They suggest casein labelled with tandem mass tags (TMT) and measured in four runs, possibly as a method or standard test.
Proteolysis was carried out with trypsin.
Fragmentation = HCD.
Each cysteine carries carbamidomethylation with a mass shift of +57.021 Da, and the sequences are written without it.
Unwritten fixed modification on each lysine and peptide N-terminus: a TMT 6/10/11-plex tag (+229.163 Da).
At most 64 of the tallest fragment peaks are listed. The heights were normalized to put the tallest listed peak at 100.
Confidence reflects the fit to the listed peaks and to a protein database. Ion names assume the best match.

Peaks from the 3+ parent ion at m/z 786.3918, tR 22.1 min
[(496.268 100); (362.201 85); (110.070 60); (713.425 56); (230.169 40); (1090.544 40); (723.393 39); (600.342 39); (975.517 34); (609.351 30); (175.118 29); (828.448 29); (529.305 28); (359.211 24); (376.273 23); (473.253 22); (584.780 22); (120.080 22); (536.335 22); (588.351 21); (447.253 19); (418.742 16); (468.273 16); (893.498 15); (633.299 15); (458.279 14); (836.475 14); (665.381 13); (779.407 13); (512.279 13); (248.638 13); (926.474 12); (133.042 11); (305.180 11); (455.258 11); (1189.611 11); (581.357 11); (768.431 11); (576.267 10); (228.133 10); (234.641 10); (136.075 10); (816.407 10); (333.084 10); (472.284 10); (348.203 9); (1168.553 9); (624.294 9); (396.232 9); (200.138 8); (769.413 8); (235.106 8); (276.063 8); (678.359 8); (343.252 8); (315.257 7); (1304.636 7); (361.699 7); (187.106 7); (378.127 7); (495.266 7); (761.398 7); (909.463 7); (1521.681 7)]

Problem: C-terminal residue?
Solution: R, arginine.

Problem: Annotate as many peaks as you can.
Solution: 175.118 [y1] | 472.284 [y4] | 529.305 [y5] | 600.342 [y6] | 713.425 [y7] | 828.448 [y8] | 975.517 [y9] | 1090.544 [y10] | 1189.611 [y11] | 1304.636 [y12] | 1521.681 [y14] | 359.211 [b1] | 496.268 [b2] | 248.638 [b2(2+)] | 609.351 [b3] | 305.180 [b3(2+)] | 723.393 [b4] | 362.201 [b4(2+)] | 836.475 [b5] | 418.742 [b5(2+)] | 893.498 [b6] | 447.253 [b6(2+)] | 1168.553 [b8] | 584.780 [b8(2+)] | 455.258 [y4-NH3] | 228.133 [y4-NH3(2+)] | 512.279 [y5-NH3] | 576.267 [b8-NH3(2+)] | 468.273 [a2] | 581.357 [a3] | 276.063 [CD internal] | 333.084 [GCD internal] | 378.127 [DFD internal] | 110.070 [imm(H)] | 120.080 [imm(F)] | 133.042 [imm(C(cam))] | 230.169 [tag ion]

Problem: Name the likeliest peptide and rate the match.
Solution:
1) EHINLGCDVDFDIAGPSIR (99%)